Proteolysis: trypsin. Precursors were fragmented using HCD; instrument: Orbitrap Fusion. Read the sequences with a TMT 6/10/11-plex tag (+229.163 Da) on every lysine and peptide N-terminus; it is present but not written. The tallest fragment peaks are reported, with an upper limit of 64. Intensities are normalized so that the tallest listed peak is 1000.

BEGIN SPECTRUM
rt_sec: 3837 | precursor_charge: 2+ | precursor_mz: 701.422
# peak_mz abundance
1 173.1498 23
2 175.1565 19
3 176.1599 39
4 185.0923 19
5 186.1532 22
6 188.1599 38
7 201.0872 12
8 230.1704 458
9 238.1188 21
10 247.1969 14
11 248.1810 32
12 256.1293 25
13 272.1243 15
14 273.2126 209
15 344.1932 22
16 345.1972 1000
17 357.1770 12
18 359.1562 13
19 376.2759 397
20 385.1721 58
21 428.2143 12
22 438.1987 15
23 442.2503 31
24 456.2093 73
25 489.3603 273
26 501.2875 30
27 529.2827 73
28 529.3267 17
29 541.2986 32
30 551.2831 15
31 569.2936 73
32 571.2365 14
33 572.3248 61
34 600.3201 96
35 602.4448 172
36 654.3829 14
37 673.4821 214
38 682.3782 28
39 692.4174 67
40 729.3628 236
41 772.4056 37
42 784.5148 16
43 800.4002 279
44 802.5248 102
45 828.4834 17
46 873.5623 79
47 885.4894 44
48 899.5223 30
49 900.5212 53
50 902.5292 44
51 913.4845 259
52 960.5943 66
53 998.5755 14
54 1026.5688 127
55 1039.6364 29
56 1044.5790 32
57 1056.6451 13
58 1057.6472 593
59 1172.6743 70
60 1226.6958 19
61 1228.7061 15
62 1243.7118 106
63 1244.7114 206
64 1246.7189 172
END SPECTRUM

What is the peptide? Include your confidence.
DPSAEALLK
Reliability: 0.99

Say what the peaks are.
376.28  y1
489.36  y2
602.44  y3
673.48  y4
802.52  y5
873.56  y6
960.59  y7
1057.65  y8
529.33  y8++
345.20  b1
442.25  b2
529.28  b3
600.32  b4
729.36  b5
800.40  b6
913.48  b7
1026.57  b8
784.51  y5-H2O
1039.64  y8-H2O
501.29  a3
572.32  a4
772.41  a6
885.49  a7
998.58  a8
692.42  p-H2O++
185.09  int. PS
201.09  int. AE
238.12  int. PSA-H2O
256.13  int. PSA
272.12  int. AEA
359.16  int. SAEA
385.17  int. PSAE
456.21  int. PSAEA
569.29  int. PSAEAL
230.17  whole tag

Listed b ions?
b1, b2, b3, b4, b5, b6, b7 and b8.

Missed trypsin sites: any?
None present.